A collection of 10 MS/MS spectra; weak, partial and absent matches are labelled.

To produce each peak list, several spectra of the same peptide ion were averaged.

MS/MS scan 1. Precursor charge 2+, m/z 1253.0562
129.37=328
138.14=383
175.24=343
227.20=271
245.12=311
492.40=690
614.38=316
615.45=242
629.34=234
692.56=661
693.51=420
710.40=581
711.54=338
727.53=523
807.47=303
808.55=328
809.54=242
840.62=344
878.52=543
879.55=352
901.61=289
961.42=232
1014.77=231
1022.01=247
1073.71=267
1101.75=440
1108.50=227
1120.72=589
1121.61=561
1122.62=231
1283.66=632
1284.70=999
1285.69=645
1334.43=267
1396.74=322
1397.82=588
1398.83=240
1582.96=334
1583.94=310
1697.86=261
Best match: EDISSFENGEIYNQ[+0.9840]ADAEGFIR
Reliability: 40%
Other contenders: EDISSFENGEIYN[+0.9840]QADAEGFIR (confidence 40%); EDISSFEN[+0.9840]GEIYNQADAEGFIR (confidence 15%)
The peaks do not settle the modification site.
Interpreted peaks (first sequence):
175.24 y1
227.20 b2-H2O
245.12 b2
492.40 y4
692.56 y6
807.47 y7
808.55 b7
878.52 y8
879.55 y8 isotope
961.42 b9-H2O
1022.01 y18-H2O^2
1108.50 b10
1284.70 y11
1285.69 y11 isotope
1397.82 y12
1398.83 y12 isotope
1697.86 y15

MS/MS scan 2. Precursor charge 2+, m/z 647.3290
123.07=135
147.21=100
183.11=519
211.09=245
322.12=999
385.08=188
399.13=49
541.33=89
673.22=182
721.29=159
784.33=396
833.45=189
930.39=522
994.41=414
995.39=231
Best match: EGLPLM[+15.9949]VTDFR
Reliability: 90%
Molecular formula: C57H92N14O18S
Calculated monoisotopic mass: 1292.6435 Da
Interpreted peaks:
322.12 y2
784.33 y6
994.41 y8
995.39 y8 isotope

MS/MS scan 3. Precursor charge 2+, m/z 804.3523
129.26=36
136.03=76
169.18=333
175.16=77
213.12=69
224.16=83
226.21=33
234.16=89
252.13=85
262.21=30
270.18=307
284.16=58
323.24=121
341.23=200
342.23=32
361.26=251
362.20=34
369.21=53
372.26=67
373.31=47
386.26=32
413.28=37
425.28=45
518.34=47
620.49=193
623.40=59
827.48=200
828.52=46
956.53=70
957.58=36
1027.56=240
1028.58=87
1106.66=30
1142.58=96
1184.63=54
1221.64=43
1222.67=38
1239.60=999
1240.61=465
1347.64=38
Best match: DGPVPDAEGFFDGER
Reliability: 99%
Molecular formula: C70H98N18O26
Calculated monoisotopic mass: 1606.6900 Da
Interpreted peaks:
175.16 y1
252.13 b3-H2O
270.18 b3
341.23 a4
361.26 y3
362.20 y3 isotope
369.21 b4
620.49 y11^2
623.40 y5
827.48 y7
828.52 y7 isotope
956.53 y8
1027.56 y9
1028.58 y9 isotope
1142.58 y10
1221.64 y11-H2O
1239.60 y11
1240.61 y11 isotope

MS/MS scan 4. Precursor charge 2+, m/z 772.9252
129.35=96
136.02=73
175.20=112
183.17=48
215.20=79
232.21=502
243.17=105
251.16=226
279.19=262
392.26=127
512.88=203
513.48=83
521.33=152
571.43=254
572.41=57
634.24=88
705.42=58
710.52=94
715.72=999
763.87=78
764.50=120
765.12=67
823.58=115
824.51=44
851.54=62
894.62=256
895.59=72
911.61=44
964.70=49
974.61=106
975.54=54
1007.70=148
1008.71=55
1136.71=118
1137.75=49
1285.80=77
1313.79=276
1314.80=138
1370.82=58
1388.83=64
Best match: DYLEIALRPLEGR
Reliability: 99%
Molecular formula: C69H113N19O21
Calculated monoisotopic mass: 1543.8358 Da
Interpreted peaks:
136.02 imm. Y
175.20 y1
215.20 y2-NH3
232.21 y2
251.16 a2
279.19 b2
392.26 b3
512.88 y9^2
521.33 b4
571.43 y5
572.41 y5 isotope
634.24 b5 or y11^2
705.42 b6
710.52 y6-NH3
715.72 y12^2
763.87 parent-H2O^2
823.58 y7-NH3
824.51 y7-NH3 isotope
894.62 y8-NH3
895.59 y8-NH3 isotope
911.61 y8
974.61 b8
975.54 b8 isotope
1007.70 y9-NH3
1008.71 y9-NH3 isotope
1136.71 y10-NH3
1137.75 y10-NH3 isotope
1285.80 a11
1313.79 b11
1314.80 b11 isotope
1370.82 b12

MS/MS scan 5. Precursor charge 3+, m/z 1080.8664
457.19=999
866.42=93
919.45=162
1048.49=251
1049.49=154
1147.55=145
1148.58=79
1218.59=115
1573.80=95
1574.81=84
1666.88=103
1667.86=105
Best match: AITTGWVHPSINQFN[+0.9840]PEEAVEFDTVPNVK
Reliability: 35%
Other contenders: AITTGWVHPSIN[+0.9840]QFNPEEAVEFDTVPNVK (confidence 30%); AITTGWVHPSINQ[+0.9840]FNPEEAVEFDTVPNVK (confidence 20%)
The peaks do not settle the modification site.
Interpreted peaks (first sequence):
457.19 y4
866.42 b8
919.45 y8
1048.49 y9
1049.49 y9 isotope
1147.55 y10
1148.58 y10 isotope
1218.59 y11
1573.80 y14
1574.81 y14 isotope

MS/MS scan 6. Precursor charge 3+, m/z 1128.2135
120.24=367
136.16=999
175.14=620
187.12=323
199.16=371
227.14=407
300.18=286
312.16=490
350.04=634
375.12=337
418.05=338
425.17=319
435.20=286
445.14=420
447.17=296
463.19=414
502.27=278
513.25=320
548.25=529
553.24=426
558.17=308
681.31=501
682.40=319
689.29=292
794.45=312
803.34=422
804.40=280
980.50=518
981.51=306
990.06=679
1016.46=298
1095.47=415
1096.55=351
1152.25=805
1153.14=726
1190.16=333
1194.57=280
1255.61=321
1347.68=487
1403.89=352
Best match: EGYLLLSNLVEDQ[+0.9840]M[+15.9949]AGTSSYVDWIQQIHR
Reliability: 85%
Other contenders: EGYLLLSN[+0.9840]LVEDQM[+15.9949]AGTSSYVDWIQQIHR (confidence 10%)
The peaks do not settle the modification site.
Molecular formula: C149H228N38O50S
Calculated monoisotopic mass: 3381.6187 Da
Interpreted peaks (first sequence):
136.16 imm. Y
175.14 y1
187.12 b2
312.16 y2
350.04 b3
425.17 y3
435.20 a4
445.14 b4-H2O
463.19 b4
502.27 b9^2
548.25 y8^2 or a5
553.24 y4
681.31 y5
689.29 b6
794.45 y6
980.50 y7
981.51 y7 isotope
1095.47 y8
1096.55 y8 isotope
1194.57 y9
1347.68 y23^2
1403.89 y24^2

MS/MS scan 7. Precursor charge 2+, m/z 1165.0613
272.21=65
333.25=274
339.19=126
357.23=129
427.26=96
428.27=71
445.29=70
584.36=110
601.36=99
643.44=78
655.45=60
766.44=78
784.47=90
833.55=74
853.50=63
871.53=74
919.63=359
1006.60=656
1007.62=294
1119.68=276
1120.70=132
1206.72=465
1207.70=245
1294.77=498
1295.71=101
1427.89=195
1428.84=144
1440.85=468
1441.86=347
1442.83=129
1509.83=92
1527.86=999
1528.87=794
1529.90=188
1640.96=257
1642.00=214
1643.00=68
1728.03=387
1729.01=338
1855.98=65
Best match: EDSAAQSLSFSSLSSDLSALSAR
Reliability: 90%
Molecular formula: C96H157N27O40
Calculated monoisotopic mass: 2328.1081 Da
Interpreted peaks:
333.25 y3
584.36 b6-H2O
784.47 b8-H2O
871.53 b9-H2O
919.63 y9
1006.60 y10
1007.62 y10 isotope
1119.68 y11
1120.70 y11 isotope
1206.72 y12
1207.70 y12 isotope
1440.85 y14
1441.86 y14 isotope
1509.83 y15-H2O
1527.86 y15
1528.87 y15 isotope
1640.96 y16
1642.00 y16 isotope
1728.03 y17
1729.01 y17 isotope

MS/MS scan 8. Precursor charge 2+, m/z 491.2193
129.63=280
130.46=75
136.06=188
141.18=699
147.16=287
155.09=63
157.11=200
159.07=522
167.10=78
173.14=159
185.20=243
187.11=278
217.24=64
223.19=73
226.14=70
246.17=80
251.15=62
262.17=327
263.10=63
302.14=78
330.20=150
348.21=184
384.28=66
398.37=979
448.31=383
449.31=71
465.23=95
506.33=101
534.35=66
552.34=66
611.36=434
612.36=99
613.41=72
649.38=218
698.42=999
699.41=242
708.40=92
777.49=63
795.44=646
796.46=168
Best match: ADPSYWDK
Reliability: 99%
Molecular formula: C45H60N10O15
Calculated monoisotopic mass: 980.4240 Da
Interpreted peaks:
136.06 imm. Y
147.16 y1
187.11 b2
262.17 y2
398.37 y6^2
448.31 y3
449.31 y3 isotope
506.33 a5
534.35 b5
611.36 y4
612.36 y4 isotope
698.42 y5
699.41 y5 isotope
777.49 y6-H2O
795.44 y6
796.46 y6 isotope

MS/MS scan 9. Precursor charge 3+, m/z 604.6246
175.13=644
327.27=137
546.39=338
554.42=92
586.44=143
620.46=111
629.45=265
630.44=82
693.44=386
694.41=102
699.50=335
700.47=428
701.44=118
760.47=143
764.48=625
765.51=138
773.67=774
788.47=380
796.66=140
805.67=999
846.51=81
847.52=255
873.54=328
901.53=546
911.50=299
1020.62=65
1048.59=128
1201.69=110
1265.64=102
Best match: DSSSSRPAIFAM[+15.9949]SNPTK
Reliability: 90%
Molecular formula: C75H122N22O28S
Calculated monoisotopic mass: 1810.8520 Da
Interpreted peaks:
175.13 a2
327.27 y3-H2O
546.39 y5
620.46 b6
693.44 y6
694.41 y6 isotope
699.50 b7-H2O
700.47 b7-NH3
701.44 b7-NH3 isotope
760.47 a8
764.48 y7
765.51 y7 isotope
788.47 b8
796.66 y15-H2O^2
805.67 y15^2
901.53 b9
911.50 y8
1020.62 a10
1048.59 b10

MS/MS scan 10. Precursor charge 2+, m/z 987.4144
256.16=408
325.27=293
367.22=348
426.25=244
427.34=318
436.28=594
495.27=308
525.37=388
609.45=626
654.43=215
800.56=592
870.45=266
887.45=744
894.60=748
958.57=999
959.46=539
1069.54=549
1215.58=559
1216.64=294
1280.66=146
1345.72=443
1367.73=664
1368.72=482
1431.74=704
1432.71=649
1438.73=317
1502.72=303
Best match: ESAPSASEEQAMM[+15.9949]NNFSK
Reliability: 60%
Other contenders: ESAPSASEEQAM[+15.9949]MNNFSK (confidence 30%)
The peaks do not settle the modification site.
Interpreted peaks (first sequence):
367.22 b4-H2O
495.27 y4
525.37 b6-H2O
609.45 y5
870.45 b9-H2O or y7-NH3
887.45 y7
958.57 y8
959.46 y8 isotope
1069.54 b11-H2O or y9-NH3
1215.58 y10
1216.64 y10 isotope
1431.74 y12
1432.71 y12 isotope
1502.72 y13

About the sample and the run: Sampled organism(s): Zea mays. Fragmentation was done with HCD. MS2 resolution: low (0.5 m/z tolerance).